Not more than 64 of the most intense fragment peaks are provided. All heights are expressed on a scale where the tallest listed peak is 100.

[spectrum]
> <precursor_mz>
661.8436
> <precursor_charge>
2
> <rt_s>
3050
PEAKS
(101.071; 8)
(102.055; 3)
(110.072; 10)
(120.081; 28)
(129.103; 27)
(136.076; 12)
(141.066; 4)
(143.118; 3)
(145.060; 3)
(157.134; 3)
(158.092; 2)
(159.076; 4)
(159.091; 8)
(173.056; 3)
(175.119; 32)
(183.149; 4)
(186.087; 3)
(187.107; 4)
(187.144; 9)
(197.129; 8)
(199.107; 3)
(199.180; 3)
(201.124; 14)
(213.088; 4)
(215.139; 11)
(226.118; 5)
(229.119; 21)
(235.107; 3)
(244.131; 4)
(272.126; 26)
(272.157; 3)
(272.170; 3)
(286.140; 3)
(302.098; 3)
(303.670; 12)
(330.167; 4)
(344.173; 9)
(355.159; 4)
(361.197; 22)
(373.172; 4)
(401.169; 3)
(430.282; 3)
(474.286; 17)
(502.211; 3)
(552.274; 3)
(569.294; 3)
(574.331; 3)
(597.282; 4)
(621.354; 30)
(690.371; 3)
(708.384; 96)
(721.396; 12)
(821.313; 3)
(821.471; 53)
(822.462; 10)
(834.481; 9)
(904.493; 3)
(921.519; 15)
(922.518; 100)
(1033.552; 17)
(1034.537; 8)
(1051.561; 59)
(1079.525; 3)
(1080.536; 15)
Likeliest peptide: GDVETLSFLWR, 99%
Molecular formula: C61H91N15O18
Theoretical neutral mass: 1321.6667 Da
Explained intensity: 74%
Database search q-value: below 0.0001
Residues the ladder does not order: G1-D2
What each peak is: immonium E (102.055), immonium F (120.081), a2 (145.060), y1-NH3 (158.092), immonium W (159.091), b2 (173.056), y1 (175.119), TL-CO internal (187.144), TL-H2O internal (197.129), LS internal (201.124), TL internal (215.139), VE internal (229.119), SF internal (235.107), a3 (244.131), b3 (272.126), VET internal (330.167), y2-NH3 (344.173), y2 (361.197), a4 (373.172), b4 (401.169), y3 (474.286), b5 (502.211), y4 (621.354), y5-H2O (690.371), y5 (708.384), y6 (821.471), y7 (922.518), y8-H2O (1033.552), y8-NH3 (1034.537), y8 (1051.561)

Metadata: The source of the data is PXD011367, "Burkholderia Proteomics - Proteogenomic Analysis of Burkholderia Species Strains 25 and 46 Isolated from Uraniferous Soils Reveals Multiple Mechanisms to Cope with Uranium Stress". Sample organism: Burkholderia sp. H5.7(2011). Sample conditions: strain: SRS-46; genome: SAMN08567954; material: cells; treatment: uranyl nitrate; dose: 1000 µM uranium; time: 1 day; medium: 4 M medium with 0.04% yeast extract. Digest: trypsin. MS used: Q Exactive.